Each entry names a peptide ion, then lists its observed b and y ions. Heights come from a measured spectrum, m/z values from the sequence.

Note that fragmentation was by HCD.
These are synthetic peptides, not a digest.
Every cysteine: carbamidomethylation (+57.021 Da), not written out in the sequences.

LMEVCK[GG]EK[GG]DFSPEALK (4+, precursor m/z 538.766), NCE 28
147.113 120 y1
245.132 220 b2
260.197 60 y2
279.168 370 y5^2
322.684 60 y6^2
331.234 110 y3
374.174 180 b3
460.277 110 y4
473.243 80 b4
557.329 999 y5
560.607 40 y12^3
574.801 100 y9^2
593.630 30 y13^3
636.644 70 y14^3
639.322 40 y10^2
644.361 280 y6
680.324 220 y15^3
681.313 70 b9^2
760.391 140 y11^2
791.430 180 y7
840.406 200 y12^2
889.941 120 y13^2
906.457 140 y8
954.462 60 y14^2

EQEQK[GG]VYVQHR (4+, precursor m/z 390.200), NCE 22
175.119 50 y1
220.622 20 y3^2
234.794 10 y5^3
258.108 160 b2
267.817 30 y6^3
270.156 110 y4^2
312.178 140 y2
348.530 599 y7^3
351.688 999 y5^2
391.216 120 y8^3
401.222 929 y6^2
434.230 80 y9^3
440.236 390 y3
476.916 20 y10^3
515.210 20 b4
522.291 50 y7^2
539.305 340 y4
702.368 150 y5
801.437 10 y6

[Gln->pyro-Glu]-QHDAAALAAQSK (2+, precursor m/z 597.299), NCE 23
147.113 60 y1
234.145 190 y2
249.098 500 b2
362.203 150 y3
364.125 450 b3
416.701 20 b9^2
433.241 360 y4
435.162 889 b4
504.278 689 y5
506.199 949 b5
524.246 30 b11^2
541.783 20 y11^2
577.237 779 b6
617.362 699 y6
688.399 999 y7
690.321 390 b7
759.436 609 y8
761.358 250 b8
830.473 270 y9
832.395 90 b9
945.500 410 y10
960.453 90 b10
1047.485 30 b11

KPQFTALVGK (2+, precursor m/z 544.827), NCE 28
147.113 263 y1
204.134 946 y2
226.155 210 b2
303.203 315 y3
354.214 53 b3
416.287 53 y4
480.779 999 y9^2
588.372 105 y6
673.367 210 b6
735.440 263 y7
786.451 631 b7
863.499 263 y8
885.519 579 b8
942.541 210 b9
960.551 736 y9

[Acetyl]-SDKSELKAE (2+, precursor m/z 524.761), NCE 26
148.060 250 y1
219.098 869 y2
347.193 310 y3
373.172 100 b3
402.727 360 y7^2
415.716 80 b7^2
451.235 999 b8^2
460.240 220 y8^2
460.277 140 y4
589.246 240 b5
589.319 110 y5
676.351 589 y6
702.330 400 b6
804.446 40 y7
830.425 470 b7
901.463 70 b8
919.473 40 y8

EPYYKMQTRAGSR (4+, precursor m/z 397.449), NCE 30
175.119 90 y1
262.151 10 y2
273.659 10 y5^2
319.172 20 y3
324.183 100 y6^2
345.522 120 y9^3
388.212 230 y7^2
390.210 50 y4
399.877 240 y10^3
453.732 999 y8^2
454.231 629 y11^3
486.582 10 y12^3
517.780 809 y9^2
599.311 360 y10^2
680.843 30 y11^2

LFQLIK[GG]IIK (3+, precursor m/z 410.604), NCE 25
147.113 509 y1
260.197 370 y2
261.160 340 b2
308.213 70 y4^2
364.755 140 y5^2
373.281 390 y3
389.218 819 b3
421.297 60 y6^2
429.266 30 b6^2
485.326 90 y7^2
502.302 360 b4
558.861 470 y8^2
615.419 999 y4
728.503 360 y5
841.587 440 y6
857.524 90 b6
969.646 40 y7
970.608 80 b7

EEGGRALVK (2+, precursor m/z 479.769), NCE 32
147.113 999 y1
246.181 90 y2
259.092 40 b2
350.727 80 y7^2
406.717 140 b8^2
415.248 60 y8^2
600.274 50 b6
643.425 140 y6
700.446 260 y7
713.358 170 b7
812.426 549 b8

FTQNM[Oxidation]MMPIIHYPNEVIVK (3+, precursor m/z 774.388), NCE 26
147.113 170 y1
246.181 230 y2
249.123 270 b2
359.265 60 y3
377.182 80 b3
458.334 90 y4
491.225 130 b4
549.801 250 y9^2
606.343 120 y10^2
680.814 120 b11^2
711.411 999 y12^2
762.346 50 b12^2
776.931 480 y13^2
798.472 749 y7
842.452 130 y14^2
915.969 509 y15^2
932.415 40 b15^2
961.535 400 y8
972.991 989 y16^2
1037.020 390 y17^2
1087.544 180 y18^2
1088.025 140 b18^2
1098.594 320 y9
1211.678 120 y10
1421.815 180 y12

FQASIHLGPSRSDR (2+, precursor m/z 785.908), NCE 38
175.119 999 y1
276.134 679 b2
347.171 260 b3
377.178 90 y3
434.203 150 b4
512.768 170 y9^2
569.310 110 y10^2
648.344 110 y12^2
684.346 210 b6
717.364 50 y6
774.385 120 y7
797.430 50 b7
1295.682 70 y12
1396.697 240 b13

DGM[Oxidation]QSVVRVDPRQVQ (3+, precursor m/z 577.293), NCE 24
147.076 285 y1
173.056 71 b2
314.182 36 y5^2
320.091 321 b3
445.213 71 b8^2
448.150 71 b4
499.281 250 y8^2
548.815 392 y9^2
552.261 250 b10^2
598.349 357 y10^2
627.357 928 y5
641.865 999 y11^2
705.894 928 y12^2
742.384 71 y6
792.402 143 b14^2
807.923 321 y14^2

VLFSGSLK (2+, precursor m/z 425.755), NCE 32
147.113 110 y1
213.160 180 b2
260.197 120 y2
347.229 70 y3
404.250 140 y4
491.282 350 y5
638.351 999 y6
751.435 260 y7

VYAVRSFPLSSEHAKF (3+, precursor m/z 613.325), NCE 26
166.086 779 y1
251.642 20 y4^2
263.139 300 b2
294.181 90 y2
334.176 80 b3
359.680 30 y6^2
365.218 50 y3
403.196 80 y7^2
412.227 100 b7^2
460.753 150 b8^2
502.277 80 y4
508.264 260 y9^2
517.295 40 b9^2
560.811 50 b10^2
604.327 90 b11^2
631.320 50 y5
676.378 30 b6
703.365 40 y12^2
718.352 100 y6
737.378 30 b13^2
752.899 110 y13^2
788.418 999 y14^2
805.384 310 y7
823.446 340 b7
869.949 460 y15^2
918.468 60 y8
1015.521 80 y9
1033.583 40 b9

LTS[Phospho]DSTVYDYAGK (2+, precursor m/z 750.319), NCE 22
147.113 70 y1
204.134 220 y2
215.139 380 b2
275.171 250 y3
382.137 120 b3
438.235 280 y4
497.164 200 b4
553.262 300 y5
584.196 130 b5
685.244 50 b6
693.777 430 y12^2
716.325 999 y6
784.312 130 b7
815.393 360 y7
916.441 330 y8
1003.473 310 y9
1062.403 100 b9
1118.500 160 y10
1285.498 589 y11